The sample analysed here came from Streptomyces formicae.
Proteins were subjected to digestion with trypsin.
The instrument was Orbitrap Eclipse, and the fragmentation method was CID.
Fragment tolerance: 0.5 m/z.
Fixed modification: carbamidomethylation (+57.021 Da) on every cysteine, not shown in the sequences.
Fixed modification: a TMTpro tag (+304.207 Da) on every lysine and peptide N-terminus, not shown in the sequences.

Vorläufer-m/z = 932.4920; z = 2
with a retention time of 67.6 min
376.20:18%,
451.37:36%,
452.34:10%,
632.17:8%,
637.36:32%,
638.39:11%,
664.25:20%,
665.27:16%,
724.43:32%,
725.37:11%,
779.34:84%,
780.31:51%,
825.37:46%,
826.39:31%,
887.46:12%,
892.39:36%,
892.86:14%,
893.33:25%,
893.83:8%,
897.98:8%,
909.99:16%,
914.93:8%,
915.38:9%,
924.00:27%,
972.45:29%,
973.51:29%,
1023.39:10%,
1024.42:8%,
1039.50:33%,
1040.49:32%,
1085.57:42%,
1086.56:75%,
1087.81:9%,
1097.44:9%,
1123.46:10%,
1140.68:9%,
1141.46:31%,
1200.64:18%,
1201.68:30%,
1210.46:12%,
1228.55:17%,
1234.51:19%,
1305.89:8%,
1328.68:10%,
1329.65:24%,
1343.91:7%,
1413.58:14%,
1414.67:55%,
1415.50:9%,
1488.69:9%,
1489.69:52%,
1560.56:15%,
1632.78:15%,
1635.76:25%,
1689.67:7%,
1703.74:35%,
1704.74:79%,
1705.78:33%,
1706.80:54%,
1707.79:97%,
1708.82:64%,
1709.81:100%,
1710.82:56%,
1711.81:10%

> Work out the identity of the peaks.
b5 779.34; b5 M+1 780.31; y5 825.37; y7 1085.57; b6 892.39; y1 451.37; b7 1039.50; y3 637.36; y4 724.43; y5 M+1 826.39; y6 972.45; b4 664.25; b1 376.20; y8 1200.64; b11 1413.58; y4 M+1 725.37; y3 M+1 638.39; y10 1328.68; y1 M+1 452.34; b8 1140.68; y11 1488.69

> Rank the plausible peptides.
ACGADLFTSGEK
How sure: 99%

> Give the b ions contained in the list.
b1, b4, b5, b6, b7, b8 and b11.

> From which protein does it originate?
peptide-methionine (R)-S-oxide reductase (KY5_6259, A0A291QIC4), residues 50 to 61.

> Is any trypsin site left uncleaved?
None.